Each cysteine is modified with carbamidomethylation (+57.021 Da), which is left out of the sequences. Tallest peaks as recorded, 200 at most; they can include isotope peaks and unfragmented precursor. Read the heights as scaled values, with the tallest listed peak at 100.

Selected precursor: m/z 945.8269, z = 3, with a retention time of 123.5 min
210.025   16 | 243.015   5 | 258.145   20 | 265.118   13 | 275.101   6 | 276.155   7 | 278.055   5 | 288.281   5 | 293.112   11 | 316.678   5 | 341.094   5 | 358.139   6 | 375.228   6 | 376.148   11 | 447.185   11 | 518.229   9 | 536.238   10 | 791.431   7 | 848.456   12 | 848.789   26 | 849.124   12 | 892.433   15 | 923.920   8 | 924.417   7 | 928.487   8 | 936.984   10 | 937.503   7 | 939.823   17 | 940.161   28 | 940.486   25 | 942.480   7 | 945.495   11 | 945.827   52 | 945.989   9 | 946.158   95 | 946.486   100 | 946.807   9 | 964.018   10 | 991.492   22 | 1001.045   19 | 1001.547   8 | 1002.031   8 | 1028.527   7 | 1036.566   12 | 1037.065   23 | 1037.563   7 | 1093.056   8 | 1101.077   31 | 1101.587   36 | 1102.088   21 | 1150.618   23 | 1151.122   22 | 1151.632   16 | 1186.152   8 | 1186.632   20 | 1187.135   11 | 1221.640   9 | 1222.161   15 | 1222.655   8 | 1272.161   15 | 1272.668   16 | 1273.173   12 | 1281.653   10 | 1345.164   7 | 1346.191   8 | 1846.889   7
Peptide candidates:
1. EYTAAVEAKQVAQQEAQRAQFLVEK, probability 90%
Chemical formula: C124H199N35O41
Calculated mass: 2834.4563 Da
Share of listed intensity explained: 73%
Bond coverage: 11 of 24
Protein match: Prohibitin-2 (PHB2, Q99623)
Residues: 192-216
Observed mass: 2834.459 Da
Residues the ladder does not order: E1-Y2, Q10-L22
Assignments: y2 276.155 | y3 375.228 | y16++ 936.984 | y17++ 1001.045 | y18++ 1036.566 | y19++ 1101.077 | y20++ 1150.618 | y21++ 1186.152 | y22++ 1221.640 | y23++ 1272.161 | y23+++ 848.456 | b2 293.112 | b5 536.238 | b24++ 1345.164 | y2-H2O 258.145 | y16-NH3++ 928.487 | b2-H2O 275.101 | b3-H2O 376.148 | b4-H2O 447.185 | b5-H2O 518.229 | b19-NH3++ 1028.527 | a2 265.118 | p-H2O+++ 939.823 | p+++ 945.827 | y23+++ isotope 848.789 | y23+++ 2nd isotope 849.124 | p-H2O+++ isotope 940.161 | p+++ isotope 946.158 | p+++ 2nd isotope 946.486 | y17++ isotope 1001.547 | y18++ isotope 1037.065 | y18++ 2nd isotope 1037.563 | y19++ isotope 1101.587 | y19++ 2nd isotope 1102.088 | y20++ isotope 1151.122 | y20++ 2nd isotope 1151.632 | y23++ isotope 1272.668 | y23++ 2nd isotope 1273.173

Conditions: Species in the dataset: Homo sapiens and Mus musculus. enzyme=trypsin. These spectra were measured on Q Exactive.